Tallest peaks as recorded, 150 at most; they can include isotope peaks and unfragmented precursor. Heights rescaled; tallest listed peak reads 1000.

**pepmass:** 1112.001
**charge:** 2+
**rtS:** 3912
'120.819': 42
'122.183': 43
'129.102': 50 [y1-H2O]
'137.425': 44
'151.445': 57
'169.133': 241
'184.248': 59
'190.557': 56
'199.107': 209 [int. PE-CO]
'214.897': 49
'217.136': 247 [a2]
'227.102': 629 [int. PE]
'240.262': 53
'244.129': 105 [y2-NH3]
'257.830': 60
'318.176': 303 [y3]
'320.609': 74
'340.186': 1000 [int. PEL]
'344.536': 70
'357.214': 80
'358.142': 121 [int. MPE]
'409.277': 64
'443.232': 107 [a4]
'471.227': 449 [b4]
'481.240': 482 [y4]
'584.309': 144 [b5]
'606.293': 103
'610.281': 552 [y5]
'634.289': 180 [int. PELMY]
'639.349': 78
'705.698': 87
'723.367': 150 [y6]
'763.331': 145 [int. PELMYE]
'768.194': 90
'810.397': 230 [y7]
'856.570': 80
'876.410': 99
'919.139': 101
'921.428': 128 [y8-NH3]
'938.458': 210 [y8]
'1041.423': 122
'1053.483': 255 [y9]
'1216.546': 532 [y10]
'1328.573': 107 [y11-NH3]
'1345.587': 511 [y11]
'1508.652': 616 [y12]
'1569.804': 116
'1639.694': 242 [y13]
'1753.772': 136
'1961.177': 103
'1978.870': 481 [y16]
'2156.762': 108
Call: IMPELMYEYDQSIEYGNK, probability 99%
PTMs: none | Calculated monoisotopic mass: 2221.9912 Da | Bonds covered: 13 of 17 | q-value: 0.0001 | Taxon: Staphylococcus aureus | Order taken from the database: I1-M2, P3-E4, G16-K18

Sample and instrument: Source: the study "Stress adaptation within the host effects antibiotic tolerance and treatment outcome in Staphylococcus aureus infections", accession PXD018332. Source organism: Staphylococcus aureus. Insoluble protein fraction digested with trypsin by microwave-assisted digestion (60°C, 30 min), dried, dissolved in 0.1% formic acid; nanoAcquity UPLC coupled to Q Exactive, HCD fragmentation. Recorded for this sample: extract: insoluble protein fraction, trypsin digest. Enzymatic digestion was performed using trypsin. MS used: Q Exactive.